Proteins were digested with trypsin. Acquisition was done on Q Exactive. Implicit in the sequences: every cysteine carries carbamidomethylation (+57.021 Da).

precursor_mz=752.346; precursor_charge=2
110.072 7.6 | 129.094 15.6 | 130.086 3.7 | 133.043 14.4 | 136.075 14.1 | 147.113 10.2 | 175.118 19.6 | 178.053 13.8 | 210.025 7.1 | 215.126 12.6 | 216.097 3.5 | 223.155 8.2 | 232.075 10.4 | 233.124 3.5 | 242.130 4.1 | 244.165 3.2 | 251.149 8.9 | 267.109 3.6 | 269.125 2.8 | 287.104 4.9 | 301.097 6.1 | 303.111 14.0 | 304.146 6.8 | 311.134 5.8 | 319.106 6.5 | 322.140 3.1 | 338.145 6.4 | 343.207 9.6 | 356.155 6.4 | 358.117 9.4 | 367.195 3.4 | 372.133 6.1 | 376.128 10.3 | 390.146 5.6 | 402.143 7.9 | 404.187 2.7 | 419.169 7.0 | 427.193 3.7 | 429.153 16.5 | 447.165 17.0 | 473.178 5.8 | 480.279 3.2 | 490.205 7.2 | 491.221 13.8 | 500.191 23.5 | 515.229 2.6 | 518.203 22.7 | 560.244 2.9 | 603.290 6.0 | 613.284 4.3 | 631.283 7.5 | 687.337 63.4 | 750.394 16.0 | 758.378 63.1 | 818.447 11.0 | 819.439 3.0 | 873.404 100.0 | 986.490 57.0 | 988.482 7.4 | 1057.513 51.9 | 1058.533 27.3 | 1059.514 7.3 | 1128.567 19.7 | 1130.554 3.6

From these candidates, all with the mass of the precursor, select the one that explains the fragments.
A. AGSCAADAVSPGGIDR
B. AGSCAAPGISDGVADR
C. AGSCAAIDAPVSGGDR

(C)
Count of matched b and y ions: 8 for A, 8 for B and 14 for C.

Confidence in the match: 0.99
Marked peaks:
133.04	C(cam) immonium
175.12	y1
216.10	b3
232.08	internal CA
301.10	internal SCA-H2O
303.11	internal CAA
319.11	internal SCA
358.12	b4-H2O
376.13	b4
390.15	internal SCAA
404.19	y4
419.17	a5
429.15	b5-H2O
447.17	b5
490.21	a6
491.22	y5
500.19	b6-H2O
518.20	b6
603.29	a7
631.28	b7
687.34	y7
758.38	y8
873.40	y9
986.49	y10
1057.51	y11
1128.57	y12